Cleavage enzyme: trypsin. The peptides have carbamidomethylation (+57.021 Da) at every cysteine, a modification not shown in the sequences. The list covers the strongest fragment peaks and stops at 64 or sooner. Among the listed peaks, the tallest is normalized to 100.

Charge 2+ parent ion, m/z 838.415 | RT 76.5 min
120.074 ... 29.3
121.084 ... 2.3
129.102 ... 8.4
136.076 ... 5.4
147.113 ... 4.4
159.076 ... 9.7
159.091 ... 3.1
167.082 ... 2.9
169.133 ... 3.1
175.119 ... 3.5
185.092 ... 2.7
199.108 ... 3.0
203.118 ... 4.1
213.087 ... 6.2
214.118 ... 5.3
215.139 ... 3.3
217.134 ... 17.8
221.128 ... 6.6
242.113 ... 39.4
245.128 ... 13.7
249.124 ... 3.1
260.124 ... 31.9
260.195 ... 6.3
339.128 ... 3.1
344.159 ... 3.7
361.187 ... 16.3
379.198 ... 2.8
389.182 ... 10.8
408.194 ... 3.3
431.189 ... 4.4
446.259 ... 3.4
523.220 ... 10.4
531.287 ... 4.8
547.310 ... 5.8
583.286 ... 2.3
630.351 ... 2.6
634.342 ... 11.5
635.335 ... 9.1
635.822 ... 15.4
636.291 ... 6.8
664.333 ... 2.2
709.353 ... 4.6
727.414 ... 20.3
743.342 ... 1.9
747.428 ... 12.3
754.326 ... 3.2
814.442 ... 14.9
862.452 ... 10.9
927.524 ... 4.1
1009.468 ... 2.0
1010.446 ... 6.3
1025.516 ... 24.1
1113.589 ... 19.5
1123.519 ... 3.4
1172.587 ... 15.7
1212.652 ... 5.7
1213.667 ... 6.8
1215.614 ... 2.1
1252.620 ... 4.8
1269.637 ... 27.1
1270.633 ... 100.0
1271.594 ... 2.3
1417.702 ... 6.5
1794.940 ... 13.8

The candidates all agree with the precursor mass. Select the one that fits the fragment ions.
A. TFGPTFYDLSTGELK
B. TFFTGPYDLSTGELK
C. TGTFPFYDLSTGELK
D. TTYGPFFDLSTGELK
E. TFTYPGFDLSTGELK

TGTFPFYDLSTGELK (C).

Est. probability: 0.99
Marked peaks: 147.113: y1, 260.195: y2, 446.259: y4, 547.310: y5, 634.342: y6, 747.428: y7, 862.452: y8, 1025.516: y9, 1172.587: y10, 1269.637: y11, 159.076: b2, 260.124: b3, 129.102: y1-H2O, 1252.620: y11-NH3, 242.113: b3-H2O, 389.182: b4-H2O, 408.194: internal PFY, 523.220: internal PFYD, 136.076: immonium Y